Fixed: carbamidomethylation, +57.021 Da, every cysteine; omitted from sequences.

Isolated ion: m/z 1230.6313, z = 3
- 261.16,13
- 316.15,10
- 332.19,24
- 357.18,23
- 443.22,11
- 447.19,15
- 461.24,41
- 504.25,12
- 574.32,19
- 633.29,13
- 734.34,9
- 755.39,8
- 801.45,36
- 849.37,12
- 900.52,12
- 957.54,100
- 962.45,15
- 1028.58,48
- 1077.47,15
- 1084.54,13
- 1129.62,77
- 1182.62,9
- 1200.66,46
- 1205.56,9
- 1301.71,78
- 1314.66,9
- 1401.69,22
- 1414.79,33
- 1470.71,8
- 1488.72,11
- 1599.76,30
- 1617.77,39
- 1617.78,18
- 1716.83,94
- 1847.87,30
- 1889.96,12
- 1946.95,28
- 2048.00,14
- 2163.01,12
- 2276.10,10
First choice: DIQFETDLDKPVSEVMVTDLITATAGVNLLEANK (confident, 99%)
Mods: none
Molecular formula: C161H265N39O57S
Calculated monoisotopic mass: 3688.8757 Da
Precursor error: -1.0 ppm
Backbone bonds with an ion: 28 of 33
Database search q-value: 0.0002
Source protein: Inosine-5'-monophosphate dehydrogenase (SMACR_02848, A0A8S8ZTT4)
Protein positions: 174-207
Species: Sordaria macrospora
Neutral mass: 3688.872 Da
Peak identities: 261.16: y_2 | 332.19: y_3 | 461.24: y_4 | 574.32: y_5 | 801.45: y_7 | 900.52: y_8 | 957.54: y_9 | 1028.58: y_10 | 1129.62: y_11 | 1200.66: y_12 | 1301.71: y_13 | 1414.79: y_14 | 357.18: b_3 | 504.25: b_4 | 633.29: b_5 | 734.34: b_6 | 849.37: b_7 | 962.45: b_8 | 1077.47: b_9 | 1205.56: b_10 | 1401.69: b_12 | 1488.72: b_13 | 1617.77: b_14 | 1716.83: b_15 | 1847.87: b_16 | 1946.95: b_17 | 2048.00: b_18 | 2163.01: b_19 | 2276.10: b_20 | 443.22: y_4-H2O | 1470.71: b_13-H2O | 1599.76: b_14-H2O | 316.15: internal-VSE | 447.19: internal-SEVM

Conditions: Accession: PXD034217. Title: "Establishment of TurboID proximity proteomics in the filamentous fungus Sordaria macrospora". This sample is of Sordaria macrospora origin. Sample conditions: material: mycelium; medium: Sordaria Westergaard's medium with 50 nM biotin and 40 mg/L arginine; time: 4 days growth; treatment: biotin boost 10 µM, 30 min; extract: biotin affinity purification (Strep-Tactin). Protein cleavage by trypsin. Spectrometer: Q Exactive HF. Where isotope peaks gave a fragment's charge, it was converted to its singly charged m/z.